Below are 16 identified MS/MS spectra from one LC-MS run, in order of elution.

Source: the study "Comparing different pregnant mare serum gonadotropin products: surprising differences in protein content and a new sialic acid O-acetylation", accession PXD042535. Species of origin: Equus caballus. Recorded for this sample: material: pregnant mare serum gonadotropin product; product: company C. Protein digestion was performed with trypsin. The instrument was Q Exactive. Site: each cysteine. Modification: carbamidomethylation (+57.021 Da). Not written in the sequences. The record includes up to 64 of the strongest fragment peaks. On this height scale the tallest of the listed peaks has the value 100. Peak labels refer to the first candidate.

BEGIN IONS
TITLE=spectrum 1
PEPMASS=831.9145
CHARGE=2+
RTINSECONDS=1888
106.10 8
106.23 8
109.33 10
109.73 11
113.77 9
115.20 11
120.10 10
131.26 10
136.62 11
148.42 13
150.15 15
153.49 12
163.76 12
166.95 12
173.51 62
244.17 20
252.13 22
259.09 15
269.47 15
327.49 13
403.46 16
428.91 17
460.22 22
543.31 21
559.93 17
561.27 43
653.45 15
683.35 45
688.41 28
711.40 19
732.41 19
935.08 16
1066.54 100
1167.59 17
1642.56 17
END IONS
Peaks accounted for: y2 244.17, y5 543.31, y7 711.40, y10 1066.54, y11 1167.59, y13 2+ 683.35
Suggested sequence: EPAPTTPEEPAPTTPK
Probability correct: 0.90

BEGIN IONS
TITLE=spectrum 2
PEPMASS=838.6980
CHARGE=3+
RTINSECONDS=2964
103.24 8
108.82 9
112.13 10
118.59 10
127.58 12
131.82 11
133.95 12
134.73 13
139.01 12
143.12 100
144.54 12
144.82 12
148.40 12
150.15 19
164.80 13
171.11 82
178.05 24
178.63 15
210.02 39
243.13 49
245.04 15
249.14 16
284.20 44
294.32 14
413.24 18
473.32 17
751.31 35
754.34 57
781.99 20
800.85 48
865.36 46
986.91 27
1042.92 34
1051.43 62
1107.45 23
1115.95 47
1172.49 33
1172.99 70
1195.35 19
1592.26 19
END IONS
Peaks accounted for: y6 754.34, y13 2+ 751.31, y14 2+ 800.85, y15 2+ 865.36, y17 2+ 986.91, y18 2+ 1051.43, y19 2+ 1115.95, y20 2+ 1172.49, y20 3+ 781.99, b2 171.11, b3 284.20, b4 413.24, y18-NH3 2+ 1042.92, y19-NH3 2+ 1107.45, a2 143.12, int. LE 243.13, y20 2+ 13C 1172.99
Suggested sequence: AVLEENEEVTGEAEMEPEDKEH
Probability correct: 0.90

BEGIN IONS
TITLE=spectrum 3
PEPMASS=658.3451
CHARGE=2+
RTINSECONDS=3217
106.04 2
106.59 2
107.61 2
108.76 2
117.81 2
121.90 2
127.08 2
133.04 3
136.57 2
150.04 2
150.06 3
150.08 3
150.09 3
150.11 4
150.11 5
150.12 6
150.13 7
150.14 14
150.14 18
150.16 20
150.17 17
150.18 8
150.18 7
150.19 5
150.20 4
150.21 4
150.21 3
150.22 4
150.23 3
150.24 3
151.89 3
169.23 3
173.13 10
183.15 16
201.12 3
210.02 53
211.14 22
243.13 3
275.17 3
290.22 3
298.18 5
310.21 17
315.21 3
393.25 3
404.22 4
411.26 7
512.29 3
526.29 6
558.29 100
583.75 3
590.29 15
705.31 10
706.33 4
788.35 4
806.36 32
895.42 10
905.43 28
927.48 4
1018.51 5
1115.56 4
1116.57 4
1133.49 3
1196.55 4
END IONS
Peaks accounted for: y4 404.22, y6 590.29, y7 705.31, y8 806.36, y9 905.43, y10 1018.51, y11 1115.56, y11 2+ 558.29, b2 201.12, b3 298.18, b4 411.26, y8-H2O 788.35, b4-H2O 393.25, a2 173.13, int. LP-CO 183.15, int. LP 211.14, int. PLV 310.21, int. PLVTD 526.29, y11 13C 1116.57
Suggested sequence: SLPLVTDGEGTAR
Probability correct: 0.99

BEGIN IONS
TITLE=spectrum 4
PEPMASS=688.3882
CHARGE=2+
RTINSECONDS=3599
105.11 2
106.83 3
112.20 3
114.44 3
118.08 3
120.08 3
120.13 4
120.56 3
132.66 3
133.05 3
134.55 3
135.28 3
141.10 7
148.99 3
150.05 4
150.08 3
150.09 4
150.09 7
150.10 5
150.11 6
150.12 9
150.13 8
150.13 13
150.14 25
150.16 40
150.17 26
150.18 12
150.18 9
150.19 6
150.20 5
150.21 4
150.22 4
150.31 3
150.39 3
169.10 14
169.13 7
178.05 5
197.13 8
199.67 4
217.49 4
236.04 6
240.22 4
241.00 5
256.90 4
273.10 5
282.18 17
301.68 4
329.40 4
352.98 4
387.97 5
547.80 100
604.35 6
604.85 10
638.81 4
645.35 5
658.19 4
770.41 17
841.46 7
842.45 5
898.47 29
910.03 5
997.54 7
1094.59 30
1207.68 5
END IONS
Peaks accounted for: y7 770.41, y8 841.46, y9 898.47, y10 997.54, y11 1094.59, y11 2+ 547.80, y12 1207.68, y12 2+ 604.35, b2 169.10, b3 282.18, a2 141.10, int. PV-CO 169.13, int. PV 197.13
Suggested sequence: APLPVGAGPQAELR
Probability correct: 0.90

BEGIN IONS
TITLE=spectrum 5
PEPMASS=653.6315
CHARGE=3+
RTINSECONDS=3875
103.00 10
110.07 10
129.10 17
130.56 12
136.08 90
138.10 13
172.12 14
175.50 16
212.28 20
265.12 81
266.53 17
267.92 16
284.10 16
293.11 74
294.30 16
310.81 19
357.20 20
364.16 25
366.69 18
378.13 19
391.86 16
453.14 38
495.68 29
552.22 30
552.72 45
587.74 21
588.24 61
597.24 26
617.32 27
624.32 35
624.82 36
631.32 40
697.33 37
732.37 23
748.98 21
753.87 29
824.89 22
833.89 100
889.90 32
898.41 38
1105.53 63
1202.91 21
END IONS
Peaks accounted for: y3 364.16, y6 631.32, y7 732.37, y7 2+ 366.69, y10 1105.53, y11 2+ 617.32, y12 2+ 697.33, y13 2+ 753.87, y14 2+ 833.89, y15 2+ 898.41, b2 293.11, b3 453.14, y1-H2O 129.10, y14-H2O 2+ 824.89, y15-NH3 2+ 889.90, a2 265.12, imm(Y) 136.08
Suggested sequence: YECLCKPEFTGPLCGK
Probability correct: 0.99

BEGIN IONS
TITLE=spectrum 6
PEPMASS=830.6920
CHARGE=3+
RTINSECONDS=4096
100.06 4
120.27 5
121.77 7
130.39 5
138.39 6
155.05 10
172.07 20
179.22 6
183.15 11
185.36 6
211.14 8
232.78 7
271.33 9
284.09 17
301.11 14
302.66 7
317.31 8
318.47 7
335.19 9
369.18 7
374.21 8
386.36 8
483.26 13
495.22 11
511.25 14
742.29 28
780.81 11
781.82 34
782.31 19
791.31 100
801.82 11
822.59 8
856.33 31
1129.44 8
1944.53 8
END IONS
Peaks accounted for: y3 335.19, y4 495.22, y6 742.29, y7 856.33, y9 1129.44, y13 2+ 801.82, b2 172.07, b3 301.11, b5 511.25, b2-NH3 155.05, b3-NH3 284.09, a5 483.26, int. PIY 374.21
Suggested sequence: GNEPIYTLTQEDCINSCCSTK
Probability correct: 0.90

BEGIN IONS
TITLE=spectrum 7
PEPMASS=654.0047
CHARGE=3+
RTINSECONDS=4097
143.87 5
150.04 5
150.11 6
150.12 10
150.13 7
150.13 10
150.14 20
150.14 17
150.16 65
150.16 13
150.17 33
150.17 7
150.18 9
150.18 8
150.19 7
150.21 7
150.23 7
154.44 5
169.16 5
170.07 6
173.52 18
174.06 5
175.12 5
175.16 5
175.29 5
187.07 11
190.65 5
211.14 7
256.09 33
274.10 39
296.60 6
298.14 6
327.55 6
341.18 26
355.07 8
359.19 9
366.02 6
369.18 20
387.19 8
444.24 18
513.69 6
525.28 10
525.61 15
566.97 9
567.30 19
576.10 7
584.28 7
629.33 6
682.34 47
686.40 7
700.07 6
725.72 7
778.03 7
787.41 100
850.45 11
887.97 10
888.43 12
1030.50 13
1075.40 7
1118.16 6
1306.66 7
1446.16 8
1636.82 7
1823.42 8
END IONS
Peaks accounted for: y4 444.24, y6 629.33, y9 888.43, y11 1030.50, y12 2+ 584.28, y14 2+ 682.34, y16 2+ 787.41, b2 187.07, b3 274.10, b4 387.19, b3-H2O 256.09, b4-H2O 369.18, a4 359.19, int. PAE 298.14
Suggested sequence: ADSLPLPVHAAGAMGQPAEK
Probability correct: 0.90

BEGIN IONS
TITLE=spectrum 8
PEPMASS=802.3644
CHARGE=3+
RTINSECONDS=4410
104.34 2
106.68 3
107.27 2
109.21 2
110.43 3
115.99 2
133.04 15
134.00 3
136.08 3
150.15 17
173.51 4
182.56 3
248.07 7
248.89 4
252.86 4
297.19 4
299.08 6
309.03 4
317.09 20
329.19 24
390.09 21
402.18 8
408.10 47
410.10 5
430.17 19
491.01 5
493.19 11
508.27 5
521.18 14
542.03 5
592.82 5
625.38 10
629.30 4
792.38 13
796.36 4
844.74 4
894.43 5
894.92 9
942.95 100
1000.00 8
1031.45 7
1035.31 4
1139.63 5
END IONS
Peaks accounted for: y3 329.19, y6 625.38, y15 2+ 792.38, y17 2+ 894.43, y18 2+ 942.95, b2 248.07, b3 408.10, b4 521.18, b3-H2O 390.09, a1 133.04, a4 493.19, precursor-H2O 3+ 796.36, int. PAK 297.19, y17 2+ 13C 894.92
Suggested sequence: CSCLPGFSSPTGNDWNPAKPGR
Probability correct: 0.90

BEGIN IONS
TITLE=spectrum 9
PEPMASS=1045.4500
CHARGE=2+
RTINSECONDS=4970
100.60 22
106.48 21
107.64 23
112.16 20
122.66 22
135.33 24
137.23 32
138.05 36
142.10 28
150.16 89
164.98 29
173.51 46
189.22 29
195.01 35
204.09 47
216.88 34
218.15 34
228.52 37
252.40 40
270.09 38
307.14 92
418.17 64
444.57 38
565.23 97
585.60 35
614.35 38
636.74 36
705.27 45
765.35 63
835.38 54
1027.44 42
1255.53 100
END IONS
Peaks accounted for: y2 307.14, y4 565.23, y6 765.35, y8 1027.44, y10 1255.53, b8 835.38, y3-H2O 418.17, b7-NH3 705.27
Suggested sequence: YGGCLGNLNNFDSLEECK
Probability correct: 0.90

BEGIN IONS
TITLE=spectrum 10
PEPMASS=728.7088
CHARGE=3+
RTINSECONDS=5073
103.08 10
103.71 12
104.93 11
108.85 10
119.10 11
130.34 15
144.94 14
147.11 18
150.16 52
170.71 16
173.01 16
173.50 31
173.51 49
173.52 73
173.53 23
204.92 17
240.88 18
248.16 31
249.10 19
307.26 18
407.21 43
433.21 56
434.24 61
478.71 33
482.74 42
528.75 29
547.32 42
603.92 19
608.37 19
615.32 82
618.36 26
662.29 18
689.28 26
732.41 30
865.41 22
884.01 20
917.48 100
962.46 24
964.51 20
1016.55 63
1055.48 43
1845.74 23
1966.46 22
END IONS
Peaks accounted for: y1 147.11, y2 248.16, y3 434.24, y4 547.32, y5 618.36, y6 732.41, y8 917.48, y9 1016.55, b10 1055.48
Suggested sequence: LEGPPSSQCVIVGQNALWTK
Probability correct: 0.90

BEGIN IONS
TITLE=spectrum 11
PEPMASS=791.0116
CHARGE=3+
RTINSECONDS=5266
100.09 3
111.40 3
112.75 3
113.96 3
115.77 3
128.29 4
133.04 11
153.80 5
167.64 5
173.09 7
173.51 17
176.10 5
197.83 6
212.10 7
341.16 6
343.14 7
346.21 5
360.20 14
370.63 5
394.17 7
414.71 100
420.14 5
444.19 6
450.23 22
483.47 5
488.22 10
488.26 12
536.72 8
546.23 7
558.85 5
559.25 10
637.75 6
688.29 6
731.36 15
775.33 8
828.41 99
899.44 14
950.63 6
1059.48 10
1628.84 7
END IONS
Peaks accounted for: y3 360.20, y4 488.26, y6 731.36, y7 828.41, y7 2+ 414.71, y8 899.44, y8 2+ 450.23, y9 1059.48, b5 559.25, b6 688.29, b7 775.33, b4-H2O 394.17, a2 173.09, int. PN 212.10, int. PGW 341.16, int. PNFE 488.22, imm(C(cam)) 133.04
Suggested sequence: EAPNFESYTCLCAPGWQGQR
Probability correct: 0.90

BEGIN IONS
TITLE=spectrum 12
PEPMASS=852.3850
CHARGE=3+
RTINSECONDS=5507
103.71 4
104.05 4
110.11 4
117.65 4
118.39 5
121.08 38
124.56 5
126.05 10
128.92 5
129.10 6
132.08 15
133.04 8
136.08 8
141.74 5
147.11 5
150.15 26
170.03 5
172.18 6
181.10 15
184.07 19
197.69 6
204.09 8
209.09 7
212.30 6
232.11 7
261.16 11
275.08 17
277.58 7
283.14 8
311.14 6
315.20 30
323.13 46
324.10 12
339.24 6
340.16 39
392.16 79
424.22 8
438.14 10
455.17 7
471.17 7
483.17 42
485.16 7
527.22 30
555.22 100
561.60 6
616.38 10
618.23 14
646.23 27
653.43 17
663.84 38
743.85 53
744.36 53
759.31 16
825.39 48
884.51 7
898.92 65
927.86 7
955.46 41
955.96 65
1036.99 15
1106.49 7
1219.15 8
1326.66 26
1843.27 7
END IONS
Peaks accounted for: y1 147.11, y3 315.20, y6 653.43, y8 884.51, y12 1326.66, y12 2+ 663.84, y13 2+ 743.85, y14 2+ 825.39, y15 2+ 898.92, y16 2+ 955.46, y17 2+ 1036.99, b2 209.09, b3 323.13, b4 483.17, b5 646.23, b6 759.31, y1-H2O 129.10, a2 181.10, a4 455.17, a5 618.23, int. LF 261.16, int. NC 275.08, int. FY-CO 283.14, int. FY 311.14, int. CY 324.10, int. PLK 339.24, int. YLF 424.22, int. NCY 438.14, int. FYC 471.17, imm(C(cam)) 133.04, imm(Y) 136.08, y13 2+ 13C 744.36, y16 2+ 13C 955.96
Suggested sequence: [Gln->pyro-Glu]-QPNCYLFYCPSEEACPLKPAK
Probability correct: 0.99

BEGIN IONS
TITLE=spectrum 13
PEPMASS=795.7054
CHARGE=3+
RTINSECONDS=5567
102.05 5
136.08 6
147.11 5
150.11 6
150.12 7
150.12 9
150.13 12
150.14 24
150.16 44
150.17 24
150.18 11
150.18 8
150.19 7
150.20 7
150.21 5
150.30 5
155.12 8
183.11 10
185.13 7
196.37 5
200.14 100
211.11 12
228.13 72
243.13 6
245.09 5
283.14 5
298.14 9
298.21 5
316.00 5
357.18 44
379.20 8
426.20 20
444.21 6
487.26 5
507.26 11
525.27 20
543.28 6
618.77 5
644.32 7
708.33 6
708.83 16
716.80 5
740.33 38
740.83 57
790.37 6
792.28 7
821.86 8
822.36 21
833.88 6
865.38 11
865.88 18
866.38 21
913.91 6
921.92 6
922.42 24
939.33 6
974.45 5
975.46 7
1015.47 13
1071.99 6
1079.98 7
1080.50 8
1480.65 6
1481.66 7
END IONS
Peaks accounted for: y1 147.11, y3 379.20, y4 507.26, y5 644.32, y8 974.45, y12 2+ 740.33, y13 2+ 821.86, y14 2+ 865.38, y15 2+ 921.92, b2 228.13, b3 357.18, b4 444.21, b5 543.28, y12-CH4SO 2+ 708.33, b2-NH3 211.11, b4-H2O 426.20, b5-H2O 525.27, a2 200.14, int. LE 243.13, int. PM[Oxidation] 245.09, imm(E) 102.05, imm(Y) 136.08, y12 2+ 13C 740.83, y14 2+ 13C 865.88, y14 2+ 13C2 866.38
Suggested sequence: NLESVLSYPM[Oxidation]NFACVHQTMK
Probability correct: 0.99

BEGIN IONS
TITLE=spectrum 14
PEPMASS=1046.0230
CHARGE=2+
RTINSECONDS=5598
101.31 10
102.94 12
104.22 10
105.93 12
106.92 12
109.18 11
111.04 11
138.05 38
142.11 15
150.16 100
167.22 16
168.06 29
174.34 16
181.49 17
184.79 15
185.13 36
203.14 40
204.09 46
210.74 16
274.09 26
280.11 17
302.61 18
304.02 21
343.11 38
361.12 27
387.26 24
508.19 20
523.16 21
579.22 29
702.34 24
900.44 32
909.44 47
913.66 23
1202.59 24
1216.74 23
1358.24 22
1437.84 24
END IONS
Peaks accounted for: y2 203.14, y4 387.26, b3 361.12, b4 508.19, b5 579.22, b17 2+ 909.44, y2-H2O 185.13, b3-H2O 343.11, b17-H2O 2+ 900.44
Suggested sequence: EACFAEEGPKLVASSQLALA
Probability correct: 0.90

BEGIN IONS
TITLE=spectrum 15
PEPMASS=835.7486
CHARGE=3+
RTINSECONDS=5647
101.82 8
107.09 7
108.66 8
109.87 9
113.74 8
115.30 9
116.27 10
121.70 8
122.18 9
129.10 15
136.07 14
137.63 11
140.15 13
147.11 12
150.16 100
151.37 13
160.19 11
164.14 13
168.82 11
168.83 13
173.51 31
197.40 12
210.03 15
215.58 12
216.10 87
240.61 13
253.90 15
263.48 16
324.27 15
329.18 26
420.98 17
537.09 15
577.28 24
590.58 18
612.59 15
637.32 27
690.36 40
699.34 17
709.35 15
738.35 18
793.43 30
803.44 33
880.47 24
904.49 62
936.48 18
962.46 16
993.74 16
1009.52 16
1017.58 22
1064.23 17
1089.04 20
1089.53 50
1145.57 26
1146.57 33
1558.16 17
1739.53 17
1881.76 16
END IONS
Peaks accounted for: y1 147.11, y5 577.28, y6 690.36, y7 803.44, y8 904.49, y9 1017.58, y14 2+ 793.43, y16 2+ 880.47, y20 2+ 1145.57, b2 216.10, b3 329.18, y1-H2O 129.10
Suggested sequence: TNLCEQSSPDDKLITILCQAAK
Probability correct: 0.90

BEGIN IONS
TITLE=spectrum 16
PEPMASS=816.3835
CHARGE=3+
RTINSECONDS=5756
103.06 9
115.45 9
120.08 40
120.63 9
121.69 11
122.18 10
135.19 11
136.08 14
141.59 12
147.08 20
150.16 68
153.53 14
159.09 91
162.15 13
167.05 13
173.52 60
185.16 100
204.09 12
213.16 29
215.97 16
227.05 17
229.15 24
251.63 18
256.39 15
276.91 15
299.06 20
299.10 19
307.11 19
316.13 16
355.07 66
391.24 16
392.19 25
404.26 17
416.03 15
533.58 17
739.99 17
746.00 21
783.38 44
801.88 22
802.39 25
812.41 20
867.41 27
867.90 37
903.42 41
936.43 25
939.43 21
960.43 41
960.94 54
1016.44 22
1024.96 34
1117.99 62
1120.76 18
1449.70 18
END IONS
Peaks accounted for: y3 404.26, y13 2+ 801.88, y14 2+ 867.41, y16 2+ 960.43, y17 2+ 1024.96, y18 2+ 1117.99, b2 213.16, y17-NH3 2+ 1016.44, a2 185.16, imm(F) 120.08, imm(W) 159.09, y13 2+ 13C 802.39, y14 2+ 13C 867.90, y16 2+ 13C 960.94
Suggested sequence: LVWEDAMTQFCEAEFSVKTR
Probability correct: 0.90